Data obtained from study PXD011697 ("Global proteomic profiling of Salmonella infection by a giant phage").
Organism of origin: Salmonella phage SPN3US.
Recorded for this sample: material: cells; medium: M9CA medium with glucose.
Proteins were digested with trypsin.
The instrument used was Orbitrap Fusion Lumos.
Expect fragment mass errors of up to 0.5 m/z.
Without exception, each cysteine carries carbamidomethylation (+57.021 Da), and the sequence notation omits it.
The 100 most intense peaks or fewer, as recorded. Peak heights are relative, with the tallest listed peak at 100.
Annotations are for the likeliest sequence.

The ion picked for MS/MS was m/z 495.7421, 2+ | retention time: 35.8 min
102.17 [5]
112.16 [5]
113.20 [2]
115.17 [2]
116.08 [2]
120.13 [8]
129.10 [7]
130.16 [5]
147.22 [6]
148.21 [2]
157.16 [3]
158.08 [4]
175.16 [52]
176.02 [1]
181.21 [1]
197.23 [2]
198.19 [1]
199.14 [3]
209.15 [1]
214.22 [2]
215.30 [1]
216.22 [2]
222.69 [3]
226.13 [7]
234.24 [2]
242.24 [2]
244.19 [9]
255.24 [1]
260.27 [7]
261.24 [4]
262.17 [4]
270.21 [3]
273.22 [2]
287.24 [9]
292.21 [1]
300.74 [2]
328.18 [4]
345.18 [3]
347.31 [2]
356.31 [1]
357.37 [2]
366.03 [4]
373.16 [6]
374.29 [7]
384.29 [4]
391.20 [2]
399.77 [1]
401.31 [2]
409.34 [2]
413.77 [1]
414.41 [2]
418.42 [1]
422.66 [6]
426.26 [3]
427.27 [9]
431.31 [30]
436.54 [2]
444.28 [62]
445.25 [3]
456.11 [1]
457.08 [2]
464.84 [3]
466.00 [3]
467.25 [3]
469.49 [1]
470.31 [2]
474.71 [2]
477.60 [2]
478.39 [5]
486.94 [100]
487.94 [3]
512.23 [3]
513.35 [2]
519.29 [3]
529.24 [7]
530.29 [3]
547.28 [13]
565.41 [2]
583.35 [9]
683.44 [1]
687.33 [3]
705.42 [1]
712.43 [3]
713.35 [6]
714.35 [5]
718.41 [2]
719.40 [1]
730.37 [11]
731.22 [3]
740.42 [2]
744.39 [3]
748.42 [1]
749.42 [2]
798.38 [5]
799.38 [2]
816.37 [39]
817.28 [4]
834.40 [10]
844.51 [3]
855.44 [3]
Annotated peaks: 175.16 (y1 +R); 444.28 (y4 +PGD); 431.31 (y7^2 +NFR); 244.19 (b2 +EN); 547.28 (b4 +FR); 816.37 (b7 +PGD); 157.16 (y1-H2O); 426.26 (y4-H2O); 427.27 (y4-NH3); 583.35 (y5-NH3); 730.37 (y6-NH3); 844.51 (y7-NH3); 226.13 (b2-H2O); 373.16 (b3-H2O); 529.24 (b4-H2O); 798.38 (b7-H2O); 102.17 (a1); 519.29 (a4); 486.94 (precursor-H2O^2); 120.13 (imm. F); 445.25 (y4 13C); 731.22 (y6-NH3 13C); 817.28 (b7 13C)
Candidate peptides:
#1 ENFRPGDR | 99%
Molecular formula: C41H63N15O14 | Monoisotopic mass: 989.4679 Da | Matched intensity: 64% | Neutral mass: 989.470 Da | Stretches of unproven order: F3-R4, P5-D7